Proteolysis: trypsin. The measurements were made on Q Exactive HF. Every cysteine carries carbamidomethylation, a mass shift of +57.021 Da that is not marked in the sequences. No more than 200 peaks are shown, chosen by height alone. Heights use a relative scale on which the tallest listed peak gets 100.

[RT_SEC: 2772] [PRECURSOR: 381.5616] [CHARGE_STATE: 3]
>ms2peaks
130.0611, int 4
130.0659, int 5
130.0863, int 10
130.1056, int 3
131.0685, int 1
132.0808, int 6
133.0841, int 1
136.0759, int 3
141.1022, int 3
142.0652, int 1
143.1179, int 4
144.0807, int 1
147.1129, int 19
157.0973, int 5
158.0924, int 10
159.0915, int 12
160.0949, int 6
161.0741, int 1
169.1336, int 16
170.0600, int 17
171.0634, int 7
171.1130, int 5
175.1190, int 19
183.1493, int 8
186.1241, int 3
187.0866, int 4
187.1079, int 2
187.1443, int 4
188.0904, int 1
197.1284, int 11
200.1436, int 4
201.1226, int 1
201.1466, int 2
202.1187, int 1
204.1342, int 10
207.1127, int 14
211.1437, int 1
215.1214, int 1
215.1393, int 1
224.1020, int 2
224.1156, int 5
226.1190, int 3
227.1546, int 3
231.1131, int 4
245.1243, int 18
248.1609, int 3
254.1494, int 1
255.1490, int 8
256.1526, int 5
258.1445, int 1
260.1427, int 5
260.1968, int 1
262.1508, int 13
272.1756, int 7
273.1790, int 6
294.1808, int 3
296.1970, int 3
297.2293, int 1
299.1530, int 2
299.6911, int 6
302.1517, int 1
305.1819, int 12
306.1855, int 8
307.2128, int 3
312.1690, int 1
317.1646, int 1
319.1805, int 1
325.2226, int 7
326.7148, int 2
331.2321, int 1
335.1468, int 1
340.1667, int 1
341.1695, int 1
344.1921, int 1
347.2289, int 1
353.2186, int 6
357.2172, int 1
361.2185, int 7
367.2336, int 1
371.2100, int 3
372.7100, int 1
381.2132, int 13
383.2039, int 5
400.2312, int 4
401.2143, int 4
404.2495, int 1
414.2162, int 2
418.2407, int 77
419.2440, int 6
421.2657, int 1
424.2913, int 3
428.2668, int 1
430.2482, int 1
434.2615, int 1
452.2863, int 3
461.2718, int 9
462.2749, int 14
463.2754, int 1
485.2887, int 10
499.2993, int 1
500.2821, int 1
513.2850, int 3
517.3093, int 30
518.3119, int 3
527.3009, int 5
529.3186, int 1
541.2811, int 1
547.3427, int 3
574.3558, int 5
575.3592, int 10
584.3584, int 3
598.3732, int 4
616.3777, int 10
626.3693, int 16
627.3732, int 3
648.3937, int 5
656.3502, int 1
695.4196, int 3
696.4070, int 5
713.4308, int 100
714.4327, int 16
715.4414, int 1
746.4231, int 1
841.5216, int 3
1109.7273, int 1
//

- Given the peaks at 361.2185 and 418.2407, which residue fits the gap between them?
  That is a gap of 57.0222, so it matches glycine (G) (residue mass 57.0215).

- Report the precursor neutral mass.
  That works out to 1141.663 Da: (m/z − 1.00728) × 3.

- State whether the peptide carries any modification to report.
  None.

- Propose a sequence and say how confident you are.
  LGMKPVVGVSR (99%)

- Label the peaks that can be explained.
  143.1179 → a2
157.0973 → internal-VG
158.0924 → y1-NH3
169.1336 → internal-PV-CO
171.1130 → b2
175.1190 → y1
187.1079 → internal-VS
197.1284 → internal-PV
207.1127 → b4-NH3++
245.1243 → y2-NH3
255.1490 → b5-H2O++
260.1427 → internal-MK
262.1508 → y2
296.1970 → internal-PVV
302.1517 → b3
317.1646 → internal-GMK
325.2226 → internal-KPV
344.1921 → y3-NH3
353.2186 → internal-PVVG
357.2172 → y7++
361.2185 → y3
400.2312 → y4-H2O
401.2143 → y4-NH3
414.2162 → internal-GMKP
418.2407 → y4
419.2440 → y4 iso1
421.2657 → y8++
424.2913 → internal-KPVV
430.2482 → b4
452.2863 → internal-PVVGV
499.2993 → y5-H2O
500.2821 → y5-NH3
517.3093 → y5
518.3119 → y5 iso1
527.3009 → b5
598.3732 → y6-H2O
616.3777 → y6
626.3693 → b6
627.3732 → b6 iso1
695.4196 → y7-H2O
696.4070 → y7-NH3
713.4308 → y7
714.4327 → y7 iso1
715.4414 → y7 iso2
841.5216 → y8

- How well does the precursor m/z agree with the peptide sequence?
  The calculated value is m/z 381.5620, and the resulting error is -1.0 ppm.

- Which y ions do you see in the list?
  y1, y2, y3, y4, y5, y6, y7 and y8.

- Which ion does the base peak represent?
  The ion y7 accounts for m/z 713.4308: the last 7 residues (PVVGVSR), charge 1+.

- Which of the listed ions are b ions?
  b2, b3, b4, b5 and b6.